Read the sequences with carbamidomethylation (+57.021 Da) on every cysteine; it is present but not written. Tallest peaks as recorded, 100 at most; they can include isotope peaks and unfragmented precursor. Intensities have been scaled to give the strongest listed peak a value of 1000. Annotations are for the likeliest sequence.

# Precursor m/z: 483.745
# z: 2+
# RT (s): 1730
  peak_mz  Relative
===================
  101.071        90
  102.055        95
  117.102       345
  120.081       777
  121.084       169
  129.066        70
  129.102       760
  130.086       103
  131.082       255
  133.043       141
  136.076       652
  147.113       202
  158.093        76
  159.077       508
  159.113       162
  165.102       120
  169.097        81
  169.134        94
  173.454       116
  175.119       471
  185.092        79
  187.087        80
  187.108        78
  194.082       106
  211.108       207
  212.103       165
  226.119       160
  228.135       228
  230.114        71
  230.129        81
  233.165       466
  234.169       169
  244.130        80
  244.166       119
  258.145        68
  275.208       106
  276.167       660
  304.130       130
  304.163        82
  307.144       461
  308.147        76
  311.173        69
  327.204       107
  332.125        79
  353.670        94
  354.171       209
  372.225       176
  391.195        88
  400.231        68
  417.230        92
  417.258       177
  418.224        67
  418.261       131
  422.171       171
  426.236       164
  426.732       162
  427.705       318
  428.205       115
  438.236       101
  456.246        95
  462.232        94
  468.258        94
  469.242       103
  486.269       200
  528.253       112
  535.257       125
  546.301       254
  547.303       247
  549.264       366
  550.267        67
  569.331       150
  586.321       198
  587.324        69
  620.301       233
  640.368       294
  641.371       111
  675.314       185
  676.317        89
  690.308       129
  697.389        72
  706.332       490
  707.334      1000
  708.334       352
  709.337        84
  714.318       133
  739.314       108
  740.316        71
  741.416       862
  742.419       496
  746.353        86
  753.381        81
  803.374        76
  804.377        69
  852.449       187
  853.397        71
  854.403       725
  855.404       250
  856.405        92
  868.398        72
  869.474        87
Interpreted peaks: immonium E = 102.055, immonium F = 120.081, immonium F+i = 121.084, immonium C(cam) = 133.043, y1-NH3 = 158.093, y1 = 175.119, a2 = 233.165, a2+i = 234.169, y5²⁺ = 353.670, y3-NH3 = 400.231, y3 = 417.258, y4 = 546.301, y5 = 706.332, y6 = 853.397
Suggested sequence: IFCENKR
Confidence in the match: 95%
Formula: C41H67N13O12S; Explained intensity: 18%; Cleavages seen: 5 of 6; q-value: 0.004; From protein: Phosphatidylserine decarboxylase proenzyme (psd, Q8RGF2); Location: 204-210; Neutral mass: 965.475 Da; Residues the ladder does not order: N5-K6
Likely also present: TGAGM(+15.99)LDCK (2+, m/z 484.71): y1 = 147.113, b2 = 159.077, b3 = 230.114, y2 = 307.144, y3 = 422.171, y4 = 535.257, y6 = 739.314

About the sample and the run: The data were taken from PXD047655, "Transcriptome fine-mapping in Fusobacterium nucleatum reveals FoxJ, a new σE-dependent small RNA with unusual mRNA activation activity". The sample was taken from Fusobacterium nucleatum subsp. nucleatum ATCC 23726. Conditions of this sample: strain: ATCC 23726; material: cells; genome: NZ_CP028109.1. Digestion enzyme: trypsin. Spectra from Orbitrap Fusion, fragmentation method HCD.